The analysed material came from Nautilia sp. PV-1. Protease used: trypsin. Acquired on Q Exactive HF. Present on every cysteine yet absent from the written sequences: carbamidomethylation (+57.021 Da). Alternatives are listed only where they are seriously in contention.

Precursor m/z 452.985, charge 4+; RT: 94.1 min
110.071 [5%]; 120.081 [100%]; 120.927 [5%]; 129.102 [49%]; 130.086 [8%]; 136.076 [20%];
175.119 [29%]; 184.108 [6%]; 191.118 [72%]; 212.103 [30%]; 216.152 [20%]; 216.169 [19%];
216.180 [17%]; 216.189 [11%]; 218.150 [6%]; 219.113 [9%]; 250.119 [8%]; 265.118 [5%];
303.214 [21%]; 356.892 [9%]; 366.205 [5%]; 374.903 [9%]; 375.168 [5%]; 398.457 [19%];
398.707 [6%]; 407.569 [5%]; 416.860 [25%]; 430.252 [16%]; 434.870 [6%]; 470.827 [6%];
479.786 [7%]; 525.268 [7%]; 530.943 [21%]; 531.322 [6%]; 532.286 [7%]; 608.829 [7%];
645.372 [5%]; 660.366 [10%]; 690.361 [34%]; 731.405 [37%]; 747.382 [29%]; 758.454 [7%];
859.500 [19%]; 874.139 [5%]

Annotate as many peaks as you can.
175.119 [y1 +R] | 303.214 [y2 +K] | 531.322 [y4 +VE] | 660.366 [y5 +E] | 731.405 [y6 +A] | 366.205 [y6^2] | 859.500 [y7 +K] | 430.252 [y7^2] | 479.786 [y8^2 +V] | 608.829 [y10^2 +EE] | 690.361 [y11^2 +Y] | 747.382 [y12^2 +N] | 530.943 [y13^3 +P] | 398.457 [y13^4] | 219.113 [b2 +AF] | 191.118 [a2] | 184.108 [int. PN-CO] | 212.103 [int. PN] | 375.168 [int. PNY] | 120.081 [imm(F)] | 136.076 [imm(Y)] | 398.707 [y13^4 isotope]

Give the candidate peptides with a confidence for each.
{"AFPNYEEVKAEVEKR": "confident"}